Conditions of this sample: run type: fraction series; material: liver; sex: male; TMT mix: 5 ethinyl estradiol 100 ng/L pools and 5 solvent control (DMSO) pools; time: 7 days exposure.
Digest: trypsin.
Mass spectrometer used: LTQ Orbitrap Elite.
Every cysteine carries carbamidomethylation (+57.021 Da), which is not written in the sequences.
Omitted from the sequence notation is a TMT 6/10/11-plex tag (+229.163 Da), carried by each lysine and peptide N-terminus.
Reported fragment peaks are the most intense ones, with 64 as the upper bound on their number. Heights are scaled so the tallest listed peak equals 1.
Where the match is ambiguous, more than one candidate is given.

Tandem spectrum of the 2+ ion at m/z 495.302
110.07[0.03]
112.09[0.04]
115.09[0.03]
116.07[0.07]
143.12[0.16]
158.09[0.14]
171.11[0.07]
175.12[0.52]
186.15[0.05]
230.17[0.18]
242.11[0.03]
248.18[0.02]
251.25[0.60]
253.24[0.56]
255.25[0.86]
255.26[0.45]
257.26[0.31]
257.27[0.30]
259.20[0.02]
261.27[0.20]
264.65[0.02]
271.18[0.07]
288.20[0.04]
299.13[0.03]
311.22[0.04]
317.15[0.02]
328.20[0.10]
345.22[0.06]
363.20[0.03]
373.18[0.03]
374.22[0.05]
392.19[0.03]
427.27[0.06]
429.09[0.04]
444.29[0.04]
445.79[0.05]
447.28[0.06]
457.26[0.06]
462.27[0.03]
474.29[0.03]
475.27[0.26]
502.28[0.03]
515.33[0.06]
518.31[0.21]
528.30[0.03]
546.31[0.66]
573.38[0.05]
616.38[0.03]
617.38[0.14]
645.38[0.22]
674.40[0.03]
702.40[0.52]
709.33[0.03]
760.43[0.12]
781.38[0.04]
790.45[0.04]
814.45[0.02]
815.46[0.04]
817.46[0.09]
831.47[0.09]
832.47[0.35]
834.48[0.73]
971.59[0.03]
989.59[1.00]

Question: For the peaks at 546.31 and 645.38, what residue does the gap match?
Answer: Subtraction gives 99.07, which matches the residue mass of valine (V) (99.07).

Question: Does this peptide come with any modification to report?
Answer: No reportable modification.

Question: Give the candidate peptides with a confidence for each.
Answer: GSTAVGIR (prob. 99%)

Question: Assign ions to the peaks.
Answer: precursor at 989.59; b4 at 546.31; y1 at 175.12; b6 at 702.40; b3 at 475.27; b5 at 645.38; a4 at 518.31; tag ion at 230.17; y1-NH3 at 158.09; a5 at 617.38; y3-NH3 at 328.20; y2-NH3 at 271.18; y5 at 515.33; y3 at 345.22; a3 at 447.28; b3-H2O at 457.26; y4-NH3 at 427.27; b2 at 374.22; y4 at 444.29; immonium R-NH3 at 112.09; y2 at 288.20; y6 at 616.38; a6 at 674.40; b4-H2O at 528.30; a1 at 259.20